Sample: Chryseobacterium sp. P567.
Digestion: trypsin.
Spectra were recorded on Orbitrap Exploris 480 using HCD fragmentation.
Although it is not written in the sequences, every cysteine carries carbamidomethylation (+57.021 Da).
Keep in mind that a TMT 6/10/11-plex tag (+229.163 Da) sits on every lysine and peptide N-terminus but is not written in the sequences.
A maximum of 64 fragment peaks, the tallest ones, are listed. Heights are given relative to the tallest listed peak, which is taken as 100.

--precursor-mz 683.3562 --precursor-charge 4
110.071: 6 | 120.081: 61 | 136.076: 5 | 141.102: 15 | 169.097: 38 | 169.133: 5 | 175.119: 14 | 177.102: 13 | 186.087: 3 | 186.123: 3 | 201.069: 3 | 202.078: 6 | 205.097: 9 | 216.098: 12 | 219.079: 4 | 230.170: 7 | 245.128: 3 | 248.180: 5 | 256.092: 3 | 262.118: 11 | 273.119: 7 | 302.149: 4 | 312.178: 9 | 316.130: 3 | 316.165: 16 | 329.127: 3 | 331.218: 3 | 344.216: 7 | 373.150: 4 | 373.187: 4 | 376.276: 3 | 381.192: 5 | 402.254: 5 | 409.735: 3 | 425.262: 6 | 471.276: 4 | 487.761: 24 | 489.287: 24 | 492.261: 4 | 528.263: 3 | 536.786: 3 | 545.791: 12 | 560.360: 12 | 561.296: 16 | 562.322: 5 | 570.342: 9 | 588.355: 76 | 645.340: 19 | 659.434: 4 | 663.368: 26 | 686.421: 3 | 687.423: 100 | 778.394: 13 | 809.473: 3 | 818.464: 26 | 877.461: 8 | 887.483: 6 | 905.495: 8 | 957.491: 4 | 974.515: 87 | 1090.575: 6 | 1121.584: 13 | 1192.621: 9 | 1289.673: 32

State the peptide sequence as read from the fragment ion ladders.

With m/z 683.3562 and charge 4+, the precursor has a neutral mass of 2729.396 Da.

y series read C-terminus first; origin at water plus a proton (19.018):
y1 175.119: +156.101 = R
y2 312.178: +137.059 = H
y3 425.262: +113.084 = L/I
y4 562.322: +137.060 = H
y5 663.368: +101.046 = T
y6 778.394: +115.026 = D
y7 877.461: +99.067 = V
y8 974.515: +97.054 = P
y9 1121.584: +147.069 = F
y10 1192.621: +71.037 = A
y11 1289.673: +97.052 = P
Beyond the last y ion, up to the whole peptide (MH+): 1440.73 = a gap that this step does not resolve

In the b series, reading runs from the N-terminus and begins at a proton (1.007):
b1 331.218: +330.211 = T with the terminal +229.16
b2 402.254: +71.036 = A
b3 489.287: +87.033 = S
b4 588.355: +99.068 = V
b5 687.423: +99.068 = V
b6 818.464: +131.041 = M
b7 905.495: +87.031 = S
b9 1090.575: +185.080 = perhaps A + N, or G + Q (order unknown)

The complement of y 1289.673 lies 351.16 from b 1090.575: a gap that this step does not resolve

The steps fix TASVVMS{185.080}{351.16}PAFPVDTHLHR, where a mass stands for residues that they leave open. Any L could be I.

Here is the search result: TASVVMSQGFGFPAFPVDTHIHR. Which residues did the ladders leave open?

QG weighs 185.080, for the gap of 185.080.
FGF weighs 351.158, for the gap of 351.16.
Total: 2729.395 Da calculated, 2729.396 Da from the precursor.

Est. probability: 99%
Assigned peaks: 110.071 (imm H), 120.081 (imm F), 141.102 (int. PA-CO), 169.097 (int. PA), 175.119 (y1), 177.102 (int. GF-CO), 186.087 (int. QG), 201.069 (int. MS-H2O), 205.097 (int. GF), 216.098 (int. SQ), 219.079 (int. MS), 230.170 (whole tag), 245.128 (int. FP), 262.118 (int. GFG), 273.119 (int. SQG), 302.149 (int. GFP), 312.178 (y2), 316.165 (int. FPA), 331.218 (b1), 373.187 (int. GFPA), 381.192 (y6-NH3 2+), 402.254 (b2), 425.262 (y3), 471.276 (b3-H2O), 487.761 (y8 2+), 489.287 (b3), 560.360 (a4), 561.296 (y9 2+), 562.322 (y4), 570.342 (b4-H2O), 588.355 (b4), 645.340 (y11 2+), 663.368 (y5), 687.423 (b5), 778.394 (y6), 818.464 (b6), 877.461 (y7), 887.483 (b7-H2O), 905.495 (b7), 957.491 (y8-NH3), 974.515 (y8), 1090.575 (b9), 1121.584 (y9), 1192.621 (y10), 1289.673 (y11)